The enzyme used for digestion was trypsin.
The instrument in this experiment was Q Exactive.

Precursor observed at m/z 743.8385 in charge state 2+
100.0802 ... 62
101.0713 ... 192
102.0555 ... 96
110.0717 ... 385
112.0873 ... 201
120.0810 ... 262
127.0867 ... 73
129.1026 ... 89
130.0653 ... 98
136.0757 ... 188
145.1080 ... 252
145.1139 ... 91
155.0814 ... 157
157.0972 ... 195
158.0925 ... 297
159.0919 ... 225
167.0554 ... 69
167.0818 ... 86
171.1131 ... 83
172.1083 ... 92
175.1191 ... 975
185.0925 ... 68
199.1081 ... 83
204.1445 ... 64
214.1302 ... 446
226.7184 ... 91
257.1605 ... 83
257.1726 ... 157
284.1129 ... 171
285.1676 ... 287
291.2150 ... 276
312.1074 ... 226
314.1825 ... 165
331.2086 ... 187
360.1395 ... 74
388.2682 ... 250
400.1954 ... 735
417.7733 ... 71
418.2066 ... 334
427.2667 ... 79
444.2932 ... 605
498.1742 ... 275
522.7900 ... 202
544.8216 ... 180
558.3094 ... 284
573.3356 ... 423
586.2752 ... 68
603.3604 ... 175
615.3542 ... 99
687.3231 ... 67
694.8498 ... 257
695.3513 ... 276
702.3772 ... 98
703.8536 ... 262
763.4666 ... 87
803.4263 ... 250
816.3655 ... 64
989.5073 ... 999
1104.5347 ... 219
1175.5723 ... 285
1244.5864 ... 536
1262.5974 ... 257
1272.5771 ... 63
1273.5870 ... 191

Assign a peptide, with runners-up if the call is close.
{"[+144.1021]-S[+79.9663]ADWTEELGVR": "99%"}

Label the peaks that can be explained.
102.0555: Imm-E
112.0873: Imm-R-NH3
129.1026: int GV-CO
145.1080: whole tag
157.0972: int GV
158.0925: y1-NH3
159.0919: Imm-W
171.1131: int LG
175.1191: y1
257.1605: y2-NH3
284.1129: a1
285.1676: b2-H3PO4
312.1074: b1
314.1825: y3-NH3
331.2086: y3
360.1395: int TEE
400.1954: b3-H3PO4
427.2667: y4-NH3
444.2932: y4
498.1742: b3
573.3356: y5
586.2752: b4-H3PO4
687.3231: b5-H3PO4
694.8498: parent-H3PO4²⁺
695.3513: parent-H3PO4²⁺ M+1
702.3772: y6
803.4263: y7
816.3655: b6-H3PO4
989.5073: y8
1104.5347: y9
1175.5723: y10

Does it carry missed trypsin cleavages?
It has none.

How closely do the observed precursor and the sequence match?
Calculation gives m/z 743.8384, hence an error of +0.1 ppm.